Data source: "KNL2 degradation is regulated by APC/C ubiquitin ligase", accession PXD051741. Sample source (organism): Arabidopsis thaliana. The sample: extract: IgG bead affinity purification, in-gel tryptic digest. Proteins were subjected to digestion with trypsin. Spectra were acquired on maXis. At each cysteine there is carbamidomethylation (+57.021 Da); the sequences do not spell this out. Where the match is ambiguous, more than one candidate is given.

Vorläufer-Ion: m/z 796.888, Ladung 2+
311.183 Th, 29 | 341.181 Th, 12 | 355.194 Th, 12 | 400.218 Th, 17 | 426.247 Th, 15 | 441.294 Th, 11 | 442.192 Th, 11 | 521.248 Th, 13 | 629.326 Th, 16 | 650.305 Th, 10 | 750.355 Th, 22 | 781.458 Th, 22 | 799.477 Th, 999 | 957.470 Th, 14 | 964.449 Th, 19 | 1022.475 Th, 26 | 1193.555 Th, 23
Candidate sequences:
1) SAIQTAGDVTQM[+15.9949]QAR - high
Chemical formula: C63H109N21O25S
Calculated monoisotopic mass: 1591.7624 Da
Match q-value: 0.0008
Assignments: {"1193.56": "y(11)+", "750.36": "y(6)+", "964.45": "y(8)+", "400.22": "b(4)+", "629.33": "b(7)+", "957.47": "y(9)-CH4SO+", "521.25": "y(4)+"}